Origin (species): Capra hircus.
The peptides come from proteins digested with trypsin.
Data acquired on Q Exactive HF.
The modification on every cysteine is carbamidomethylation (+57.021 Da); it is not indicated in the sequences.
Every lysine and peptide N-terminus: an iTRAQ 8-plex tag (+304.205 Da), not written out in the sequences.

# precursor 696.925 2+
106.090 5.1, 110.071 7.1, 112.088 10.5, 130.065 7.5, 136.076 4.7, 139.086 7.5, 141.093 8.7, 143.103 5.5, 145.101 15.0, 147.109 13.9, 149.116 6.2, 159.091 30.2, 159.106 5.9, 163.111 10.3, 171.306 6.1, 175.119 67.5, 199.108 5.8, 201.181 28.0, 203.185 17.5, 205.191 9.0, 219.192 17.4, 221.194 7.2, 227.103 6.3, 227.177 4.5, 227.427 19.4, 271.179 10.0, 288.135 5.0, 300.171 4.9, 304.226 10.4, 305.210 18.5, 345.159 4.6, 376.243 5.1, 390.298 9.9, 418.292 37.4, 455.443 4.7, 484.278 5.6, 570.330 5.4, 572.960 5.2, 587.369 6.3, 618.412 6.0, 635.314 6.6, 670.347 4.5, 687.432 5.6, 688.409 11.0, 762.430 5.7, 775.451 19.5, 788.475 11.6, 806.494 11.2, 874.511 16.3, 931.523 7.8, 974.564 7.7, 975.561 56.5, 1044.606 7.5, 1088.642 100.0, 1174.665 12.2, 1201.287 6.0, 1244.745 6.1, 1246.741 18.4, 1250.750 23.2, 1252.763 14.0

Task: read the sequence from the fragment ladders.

The precursor's neutral mass is 1391.835 Da, given m/z 696.925 and charge 2+.

y series read C-terminus first; origin at water plus a proton (19.018):
y1 175.119: +156.101 = R
y? 587.369: +412.250 = an unresolved gap
y? 688.409: +101.040 = T
y? 775.451: +87.042 = S
y? 874.511: +99.060 = V
y? 975.561: +101.050 = T
The gap from the last y ion to the whole peptide (MH+) is 417.28, which corresponds to L/I with the terminal +304.21

The b ladder begins at 1.007 (a proton) and is read from the N-terminus:
b1 418.292: +417.285 = L/I with the terminal +304.21
b3 618.412: +200.120 = a gap (could be L/I + S, or T + V, in either order)
b5 806.494: +188.082 = a gap (could be S + T, in either order)

Putting the steps together: LTVST(412.250 Da)R. This is not a full sequence. Mass does not tell L from I, so L stands for either.

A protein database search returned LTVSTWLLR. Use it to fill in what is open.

The gap of 412.250 is WLL, calculated 412.247.
The peptide's calculated mass is 1391.844 Da.

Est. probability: 99%
Explained peaks:
  175.119 y_1
  975.561 y_8
  418.292 b_1
  159.091 imm(W)
  775.451 y_6
  305.210 tag ion
  874.511 y_7
  788.475 b_5-H2O
  806.494 b_5
  688.409 y_5
  112.088 imm(R-NH3)
  271.179 y_2-NH3
  390.298 a_1
  974.564 b_6-H2O
  587.369 y_4
  618.412 b_3
  687.432 b_4-H2O
  570.330 y_4-NH3